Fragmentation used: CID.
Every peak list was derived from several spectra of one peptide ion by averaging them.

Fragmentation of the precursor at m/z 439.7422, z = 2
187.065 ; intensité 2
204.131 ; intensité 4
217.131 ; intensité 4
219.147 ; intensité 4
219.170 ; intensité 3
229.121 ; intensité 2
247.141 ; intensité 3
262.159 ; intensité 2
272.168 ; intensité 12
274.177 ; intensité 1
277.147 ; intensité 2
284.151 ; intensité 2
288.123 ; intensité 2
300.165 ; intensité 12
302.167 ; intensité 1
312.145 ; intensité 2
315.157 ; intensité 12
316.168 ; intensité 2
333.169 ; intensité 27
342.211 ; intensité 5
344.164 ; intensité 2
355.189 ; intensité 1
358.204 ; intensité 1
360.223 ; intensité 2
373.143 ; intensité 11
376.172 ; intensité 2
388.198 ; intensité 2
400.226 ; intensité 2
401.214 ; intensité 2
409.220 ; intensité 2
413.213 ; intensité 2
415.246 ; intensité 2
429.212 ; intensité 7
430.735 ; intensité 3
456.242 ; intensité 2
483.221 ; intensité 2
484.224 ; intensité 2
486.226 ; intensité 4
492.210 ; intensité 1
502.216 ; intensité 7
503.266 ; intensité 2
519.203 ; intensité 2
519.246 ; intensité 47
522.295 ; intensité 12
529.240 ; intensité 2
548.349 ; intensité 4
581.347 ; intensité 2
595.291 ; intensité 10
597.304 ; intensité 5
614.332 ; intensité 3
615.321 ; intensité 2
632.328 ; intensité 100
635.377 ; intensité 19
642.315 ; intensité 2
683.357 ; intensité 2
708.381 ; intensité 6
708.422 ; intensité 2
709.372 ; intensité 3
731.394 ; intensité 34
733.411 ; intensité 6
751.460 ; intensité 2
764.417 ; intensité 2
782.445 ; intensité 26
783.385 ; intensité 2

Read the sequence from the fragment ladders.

The precursor, m/z 439.7422 with charge state 2+, has neutral mass 877.470 Da.

The y ions, taken from the C-terminus, build up from water plus a proton (19.018):
y2 204.131: +185.113 = a gap consistent with G + K
y3 333.169: +129.038 = E
y4 519.246: +186.077 = W
y5 632.328: +113.082 = L/I
y6 731.394: +99.066 = V
MH+ exceeds the last y ion by 147.08, corresponding to F

b ladder, read from the N-terminal end, beginning with a proton (1.007):
b2 247.141: +246.134 = a gap consistent with F + V
b3 360.223: +113.082 = L/I

These singly charged ions give only part of the sequence: FVLWE{185.113}. L is written for L/I.

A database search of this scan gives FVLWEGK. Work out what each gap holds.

- GK: calculated 185.116, observed 185.113
Calculated mass 877.470 Da; observed 877.470 Da.

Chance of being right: 0.98
Identified fragments: 187.065 is internal EG | 204.131 is y(2) | 219.147 is a(2) | 247.141 is b(2) | 272.168 is internal LW-CO | 300.165 is internal LW | 315.157 is y(3)-H2O | 333.169 is y(3) | 342.211 is b(3)-H2O | 360.223 is b(3) | 373.143 is internal WEG | 429.212 is internal LWE | 430.735 is precursor-H2O^2 | 486.226 is internal LWEG | 502.216 is y(4)-NH3 | 519.246 is y(4) | 614.332 is y(5)-H2O | 632.328 is y(5) | 731.394 is y(6)